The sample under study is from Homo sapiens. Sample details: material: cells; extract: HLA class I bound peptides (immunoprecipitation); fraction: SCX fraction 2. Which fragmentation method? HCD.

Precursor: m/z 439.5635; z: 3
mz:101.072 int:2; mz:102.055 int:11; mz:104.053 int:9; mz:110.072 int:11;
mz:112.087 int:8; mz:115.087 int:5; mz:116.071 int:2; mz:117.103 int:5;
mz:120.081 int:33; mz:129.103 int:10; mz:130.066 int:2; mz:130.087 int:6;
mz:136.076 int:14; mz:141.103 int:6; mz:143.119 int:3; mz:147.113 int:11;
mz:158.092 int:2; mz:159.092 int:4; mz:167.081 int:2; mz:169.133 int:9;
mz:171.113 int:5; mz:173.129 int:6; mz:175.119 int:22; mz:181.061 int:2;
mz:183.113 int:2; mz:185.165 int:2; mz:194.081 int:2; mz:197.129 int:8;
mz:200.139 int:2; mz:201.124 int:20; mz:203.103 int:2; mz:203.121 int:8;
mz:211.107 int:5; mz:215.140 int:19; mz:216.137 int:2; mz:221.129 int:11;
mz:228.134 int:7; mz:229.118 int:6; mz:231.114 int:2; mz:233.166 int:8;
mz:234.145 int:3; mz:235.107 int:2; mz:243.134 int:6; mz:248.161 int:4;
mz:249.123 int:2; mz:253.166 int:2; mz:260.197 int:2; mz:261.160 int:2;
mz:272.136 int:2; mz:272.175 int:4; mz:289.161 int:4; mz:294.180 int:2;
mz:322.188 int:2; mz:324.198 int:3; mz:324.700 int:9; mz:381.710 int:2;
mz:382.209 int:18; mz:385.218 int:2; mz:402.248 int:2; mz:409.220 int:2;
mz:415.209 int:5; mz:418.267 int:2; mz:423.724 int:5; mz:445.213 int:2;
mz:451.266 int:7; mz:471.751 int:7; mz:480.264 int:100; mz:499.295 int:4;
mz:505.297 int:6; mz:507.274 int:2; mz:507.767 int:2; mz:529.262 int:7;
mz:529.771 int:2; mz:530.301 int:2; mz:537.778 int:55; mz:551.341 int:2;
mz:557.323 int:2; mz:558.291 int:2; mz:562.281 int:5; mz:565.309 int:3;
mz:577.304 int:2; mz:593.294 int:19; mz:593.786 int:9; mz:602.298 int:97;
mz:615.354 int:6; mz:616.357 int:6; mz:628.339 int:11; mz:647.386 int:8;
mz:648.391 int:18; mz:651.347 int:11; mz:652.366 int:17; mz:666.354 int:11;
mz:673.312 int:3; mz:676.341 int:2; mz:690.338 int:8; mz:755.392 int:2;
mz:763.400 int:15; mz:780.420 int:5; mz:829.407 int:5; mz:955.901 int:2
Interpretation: IEDLRQC[Carbamidomethyl]LNR [very strong, 99%]
Chemical formula: C53H93N19O18S; Calculated mass: 1315.6667 Da; Precursor mass error: +1.5 ppm; Share of listed intensity explained: 52%; Source protein: Liprin-beta-1 (PPFIBP1, Q86W92); Position in protein: 326-335; Organism: Homo sapiens; Precursor neutral mass: 1315.669 Da; Order not shown by the fragments: none
Peak annotations:
  101.072 imm Q
  102.055 imm E
  112.087 imm R-NH3
  158.092 y1-NH3
  175.119 y1
  200.139 int LN-CO
  201.124 int DL-CO
  215.140 a2
  228.134 int LN
  229.118 int DL
  243.134 b2
  272.136 y2-NH3
  289.161 y2
  385.218 y3-NH3
  402.248 y3
  415.209 y6-NH3^2
  423.724 y6^2
  471.751 y7-NH3^2
  480.264 y7^2
  529.262 y8-NH3^2
  537.778 y8^2
  562.281 y4
  593.294 y9-H2O^2
  593.786 y9-NH3^2
  602.298 y9^2
  673.312 y5-NH3
  690.338 y5
  829.407 y6-NH3